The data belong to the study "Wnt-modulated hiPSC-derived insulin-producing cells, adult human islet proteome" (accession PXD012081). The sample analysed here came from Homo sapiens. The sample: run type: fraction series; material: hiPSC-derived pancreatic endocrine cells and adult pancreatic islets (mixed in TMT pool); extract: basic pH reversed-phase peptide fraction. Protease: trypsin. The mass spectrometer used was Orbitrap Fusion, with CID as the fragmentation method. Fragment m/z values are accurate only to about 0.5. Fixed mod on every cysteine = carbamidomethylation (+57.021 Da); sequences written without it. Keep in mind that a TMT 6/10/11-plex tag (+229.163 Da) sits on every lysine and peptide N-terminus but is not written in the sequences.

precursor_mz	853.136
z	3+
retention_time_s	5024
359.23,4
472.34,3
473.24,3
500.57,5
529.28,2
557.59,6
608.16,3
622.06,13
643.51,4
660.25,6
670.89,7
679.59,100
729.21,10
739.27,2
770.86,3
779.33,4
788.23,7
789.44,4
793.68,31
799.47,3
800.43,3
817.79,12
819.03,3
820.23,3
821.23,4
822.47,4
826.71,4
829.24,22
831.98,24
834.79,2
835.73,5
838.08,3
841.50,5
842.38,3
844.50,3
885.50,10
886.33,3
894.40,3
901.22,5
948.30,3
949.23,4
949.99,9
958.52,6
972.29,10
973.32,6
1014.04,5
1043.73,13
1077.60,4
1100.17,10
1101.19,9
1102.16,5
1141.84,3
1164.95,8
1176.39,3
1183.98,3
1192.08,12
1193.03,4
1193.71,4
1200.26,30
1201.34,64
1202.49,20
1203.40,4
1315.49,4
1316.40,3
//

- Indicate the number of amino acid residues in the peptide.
  Number of residues: 18.

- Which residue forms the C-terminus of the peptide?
  Arginine (R).

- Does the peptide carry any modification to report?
  No.

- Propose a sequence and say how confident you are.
  ELGLKNEDVEALQQQQTR
Probability correct: 0.99

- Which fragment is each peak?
  679.59 = b8++, 793.68 = b10++, 1200.26 = y10+, 829.24 = b11++, 622.06 = b7++, 1043.73 = y16++, 1192.08 = b17++, 729.21 = b9++, 885.50 = b12++, 1100.17 = y17++, 972.29 = y8+, 788.23 = y6+, 958.52 = y14++, 973.32 = y8+ iso1, 660.25 = y5+, 901.22 = y7+, 1077.60 = b15++, 1315.49 = y11+, 1316.40 = y11+ iso1, 529.28 = b3+

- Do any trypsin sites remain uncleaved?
  missed=1; after K5.

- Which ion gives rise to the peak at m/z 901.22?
  m/z 901.22 is labelled y7+, which refers to the last 7 residues (LQQQQTR), charge 1+.

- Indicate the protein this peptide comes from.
  RILP-like protein 1 (RILPL1, Q5EBL4), residues 183 to 200.